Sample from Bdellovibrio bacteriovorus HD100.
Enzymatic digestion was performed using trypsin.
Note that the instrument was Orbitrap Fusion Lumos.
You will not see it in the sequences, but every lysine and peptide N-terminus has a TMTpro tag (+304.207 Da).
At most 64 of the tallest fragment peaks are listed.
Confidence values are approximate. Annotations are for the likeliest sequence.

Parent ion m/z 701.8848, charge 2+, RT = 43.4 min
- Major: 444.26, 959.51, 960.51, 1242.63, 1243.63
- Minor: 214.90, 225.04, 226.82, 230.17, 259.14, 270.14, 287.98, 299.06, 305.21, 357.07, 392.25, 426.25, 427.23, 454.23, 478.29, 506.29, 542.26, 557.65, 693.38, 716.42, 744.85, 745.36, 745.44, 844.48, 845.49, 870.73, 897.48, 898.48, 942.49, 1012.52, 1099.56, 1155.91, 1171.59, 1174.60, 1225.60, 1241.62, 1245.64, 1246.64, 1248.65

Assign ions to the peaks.
259.14  y2-17
270.14  int(PAT)
305.21  intact tag
392.25  b1
426.25  y4-18
427.23  y4-17
444.26  y4
454.23  int(PLQD)
478.29  a2
506.29  b2
542.26  y5-17
716.42  b4
844.48  b5
897.48  y8
942.49  b6-17
959.51  b6
960.51  b6 13C

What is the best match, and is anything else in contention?
SNPLQDPATR, very strong

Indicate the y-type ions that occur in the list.
y4 and y8.

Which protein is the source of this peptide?
Probable Enterochelin esterase (Bd1622, Q6MMK6), residues 32 to 41.

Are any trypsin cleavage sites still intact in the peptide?
No missed sites.